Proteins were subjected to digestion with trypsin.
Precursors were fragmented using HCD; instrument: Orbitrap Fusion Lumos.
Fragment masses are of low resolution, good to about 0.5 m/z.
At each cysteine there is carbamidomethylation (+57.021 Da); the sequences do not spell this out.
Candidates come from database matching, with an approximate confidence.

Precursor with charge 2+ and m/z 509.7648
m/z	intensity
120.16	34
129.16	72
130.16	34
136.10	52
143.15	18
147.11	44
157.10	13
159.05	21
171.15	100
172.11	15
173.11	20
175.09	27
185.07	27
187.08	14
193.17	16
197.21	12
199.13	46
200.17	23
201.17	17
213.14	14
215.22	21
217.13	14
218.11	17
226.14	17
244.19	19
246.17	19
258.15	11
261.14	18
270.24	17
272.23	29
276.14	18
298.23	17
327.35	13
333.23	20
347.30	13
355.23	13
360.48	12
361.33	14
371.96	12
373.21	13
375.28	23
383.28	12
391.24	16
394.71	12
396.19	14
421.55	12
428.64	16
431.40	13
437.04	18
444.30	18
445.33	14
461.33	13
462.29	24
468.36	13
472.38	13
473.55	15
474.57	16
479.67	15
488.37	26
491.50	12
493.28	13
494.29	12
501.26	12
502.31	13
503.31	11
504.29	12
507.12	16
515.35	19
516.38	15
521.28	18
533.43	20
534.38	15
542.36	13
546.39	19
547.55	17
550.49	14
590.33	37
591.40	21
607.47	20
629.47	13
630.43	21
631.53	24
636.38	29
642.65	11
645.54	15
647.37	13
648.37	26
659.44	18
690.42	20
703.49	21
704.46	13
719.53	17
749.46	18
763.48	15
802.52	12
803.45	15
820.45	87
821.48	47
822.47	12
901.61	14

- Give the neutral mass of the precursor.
  Mass (neutral) 1017.515 Da, computed as (m/z − 1.00728) × 2.

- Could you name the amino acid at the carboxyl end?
  Lysine, K.

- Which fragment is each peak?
  147.11,y_1
246.17,y_2
361.33,y_3
521.28,y_4
636.38,y_5
749.46,y_6
820.45,y_7
199.13,b_2
270.24,b_3
383.28,b_4
129.16,y_1-H2O
171.15,a_2
821.48,y_7 iso1

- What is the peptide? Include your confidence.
  VVALDCDVK [confident, 99%]

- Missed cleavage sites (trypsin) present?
  No.

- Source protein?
  transketolase (A0A913XI36), residues 339 to 347.

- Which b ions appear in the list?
  b2, b3 and b4.